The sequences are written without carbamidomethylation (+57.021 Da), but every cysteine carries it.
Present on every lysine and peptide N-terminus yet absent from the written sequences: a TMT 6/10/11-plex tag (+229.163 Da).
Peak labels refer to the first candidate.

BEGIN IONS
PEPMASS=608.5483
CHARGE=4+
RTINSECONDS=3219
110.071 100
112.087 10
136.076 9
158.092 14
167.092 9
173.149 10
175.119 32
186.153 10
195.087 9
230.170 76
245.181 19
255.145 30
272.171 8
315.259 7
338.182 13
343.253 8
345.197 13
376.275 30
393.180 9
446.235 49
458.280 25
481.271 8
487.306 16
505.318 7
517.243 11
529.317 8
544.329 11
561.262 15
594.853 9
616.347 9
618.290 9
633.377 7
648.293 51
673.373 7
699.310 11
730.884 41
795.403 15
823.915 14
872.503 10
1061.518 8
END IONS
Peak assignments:
- 175.119: y1
- 272.171: y2
- 446.235: y4
- 561.262: y5
- 648.293: y6
- 393.180: y7 2+
- 343.253: b1
- 458.280: b2
- 529.317: b3
- 616.347: b4
- 487.306: b5 2+
- 544.329: b6 2+
- 673.373: b8 2+
- 730.884: b9 2+
- 795.403: b10 2+
- 823.915: b11 2+
- 158.092: y1-NH3
- 255.145: y2-NH3
- 315.259: a1
- 167.092: internal GH-CO
- 195.087: internal GH
- 110.071: imm. H
- 112.087: imm. R-NH3
- 230.170: tag ion
Match: IDASKNEEDEGHSN[Deamidated]SSPR
Est. probability: 99%
Mods: deamidation on N14
Elemental formula: C93[13C]8H161N27[15N]2O40
Matched intensity: 76%
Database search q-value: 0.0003
Protein: Heterogeneous nuclear ribonucleoprotein D0 (HNRNPD, Q14103)
Protein positions: 68-85
Protein's organism: Homo sapiens
Measured neutral mass: 2430.164 Da

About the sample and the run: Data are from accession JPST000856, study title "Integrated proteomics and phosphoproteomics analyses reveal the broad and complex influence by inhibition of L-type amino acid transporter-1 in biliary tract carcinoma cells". The sample was sourced from Homo sapiens. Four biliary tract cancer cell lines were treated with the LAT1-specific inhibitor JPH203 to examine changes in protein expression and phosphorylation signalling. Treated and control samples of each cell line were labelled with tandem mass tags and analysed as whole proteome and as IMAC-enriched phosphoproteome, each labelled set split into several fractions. Cells treated with JPH203 for 1 day; proteins digested, TMT-labelled, phosphopeptides enriched by immobilized metal affinity chromatography (IMAC) or whole proteome analysed; fractionated; LC-MS/MS on Q Exactive with MS2-based TMT quantitation. Conditions of this sample: strain: HuCCT1; material: biliary tract cancer cells; extract: whole proteome. Protease used: trypsin. Analysis was carried out on Q Exactive.